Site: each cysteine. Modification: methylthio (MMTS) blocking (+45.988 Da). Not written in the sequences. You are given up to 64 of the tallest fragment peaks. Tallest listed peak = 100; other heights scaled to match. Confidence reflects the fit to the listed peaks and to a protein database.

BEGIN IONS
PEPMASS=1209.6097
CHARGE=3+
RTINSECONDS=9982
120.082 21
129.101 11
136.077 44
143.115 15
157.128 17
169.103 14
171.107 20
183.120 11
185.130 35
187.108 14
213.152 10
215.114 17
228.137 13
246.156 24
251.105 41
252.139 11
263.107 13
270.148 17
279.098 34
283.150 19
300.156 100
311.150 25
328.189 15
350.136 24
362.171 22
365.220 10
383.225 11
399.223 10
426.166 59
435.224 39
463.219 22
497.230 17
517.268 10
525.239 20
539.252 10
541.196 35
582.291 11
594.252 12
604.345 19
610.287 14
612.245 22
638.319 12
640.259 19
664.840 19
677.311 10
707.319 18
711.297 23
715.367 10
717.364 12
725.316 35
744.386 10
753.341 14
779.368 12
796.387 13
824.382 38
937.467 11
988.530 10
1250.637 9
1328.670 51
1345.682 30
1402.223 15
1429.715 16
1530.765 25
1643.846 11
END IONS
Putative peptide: LADYFDVIGGTSTGGLLTAMITTPNENNRPFAAAK, 90%
PTMs: none | Elemental formula: C160H252N42O52S | Theoretical neutral mass: 3625.8086 Da | Error: -0.4 ppm | Bond coverage: 13 of 34 | Order taken from the database: L1-A2, G9-M20, P24-E26, N27-R29, P30-K35
Interpreted peaks: 300.156 (b3); 426.166 (int. DYF); 1328.670 (y12); 136.077 (imm Y); 435.224 (a4); 824.382 (b7); 185.130 (b2); 541.196 (int. DYFD); 725.316 (b6); 1345.682 (y27^2); 1530.765 (y14); 350.136 (int. ADY); 362.171 (int. FDV); 463.219 (b4); 120.082 (imm F); 604.345 (y6); 664.840 (y12^2); 1429.715 (y13); 328.189 (int. DVI); 1402.223 (y28^2); 610.287 (b5); 796.387 (a7); 129.101 (y1-18); 937.467 (b8); 582.291 (a5); 1643.846 (y15); 715.367 (y13^2); 988.530 (y9)

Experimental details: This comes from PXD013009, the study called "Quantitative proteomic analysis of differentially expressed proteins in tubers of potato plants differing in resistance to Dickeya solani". The sample was taken from Solanum tuberosum. The study compares tuber proteomes of potato cultivars and diploid Solanum hybrid clones that are highly resistant or susceptible to the soft-rot bacterium Dickeya solani. Tubers were wounded and inoculated with bacteria, mock-inoculated with water, or left intact, and sampled 8 hours later for label-free proteomics. Conditions of this sample: material: tuber tissue. Digestion enzyme: trypsin. The experiment used Q Exactive as its mass spectrometer.